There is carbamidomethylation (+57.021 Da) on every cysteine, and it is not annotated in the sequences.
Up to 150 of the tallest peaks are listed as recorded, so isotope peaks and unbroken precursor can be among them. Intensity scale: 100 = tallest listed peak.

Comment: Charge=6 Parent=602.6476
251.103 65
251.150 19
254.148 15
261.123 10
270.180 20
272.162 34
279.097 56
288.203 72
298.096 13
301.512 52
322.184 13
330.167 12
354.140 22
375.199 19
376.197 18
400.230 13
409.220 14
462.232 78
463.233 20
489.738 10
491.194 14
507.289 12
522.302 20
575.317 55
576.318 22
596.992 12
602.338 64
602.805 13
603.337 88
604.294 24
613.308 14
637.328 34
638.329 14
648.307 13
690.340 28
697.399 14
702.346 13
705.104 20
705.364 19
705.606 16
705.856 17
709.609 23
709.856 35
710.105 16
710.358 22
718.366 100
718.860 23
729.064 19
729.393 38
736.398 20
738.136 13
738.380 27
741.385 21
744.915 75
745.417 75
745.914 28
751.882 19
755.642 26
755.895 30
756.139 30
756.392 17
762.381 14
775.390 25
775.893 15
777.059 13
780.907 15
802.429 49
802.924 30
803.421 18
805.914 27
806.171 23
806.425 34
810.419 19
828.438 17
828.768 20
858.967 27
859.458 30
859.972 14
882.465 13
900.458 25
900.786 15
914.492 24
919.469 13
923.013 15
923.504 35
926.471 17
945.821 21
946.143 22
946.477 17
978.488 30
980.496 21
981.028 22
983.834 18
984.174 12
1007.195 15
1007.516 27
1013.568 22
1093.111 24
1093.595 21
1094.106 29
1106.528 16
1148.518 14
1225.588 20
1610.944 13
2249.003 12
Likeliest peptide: YDITVALHTDHCPKDKLDGYVRPLLDISAER [90%]
Formula: C159H252N44O50S
Theoretical neutral mass: 3609.8250 Da
Error: +4.7 ppm
Explained intensity: 33%
Cleavages seen: 13 of 30
Taxon: Streptomyces peucetius
Observed mass: 3609.842 Da
Stretches of unproven order: Y1-D2, I3-V5, A6-L7, H8-C12, P13-D15, G19-R22, P23-L25, A29-R31
What each peak is: y4 462.232; y13 2+ 13C 745.417; y13 2+ 744.915; a2 251.103; b2 279.097; y5 575.317; y14 2+ 802.429; y19 3+ 13C 729.393; y14 2+ 13C 802.924; y6 690.340; y13 2+ 13C2 745.914; y15 2+ 858.967; y19 2+ 1093.111; y16-NH3 2+ 914.492; internal HTD 354.140; y9 1013.568; y5 13C 576.318; y24 3+ 945.821; y13-NH3 2+ 736.398; y4 13C 463.233; y3 375.199; y19 3+ 729.064; y14 2+ 13C2 803.421; y16 2+ 923.013; y26 3+ 1007.195; internal DIT 330.167; y9 2+ 507.289
Likely also present: LASIPVATADEVDLAYR (3+, m/z 601.99): b3 272.162; y3 409.220; y4 522.302; y5 637.328

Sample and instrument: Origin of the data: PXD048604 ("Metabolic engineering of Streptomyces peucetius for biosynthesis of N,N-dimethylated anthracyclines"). The material is from Streptomyces peucetius subsp. caesius. The peptides result from digestion with trypsin. Setup: Q Exactive HF, HCD.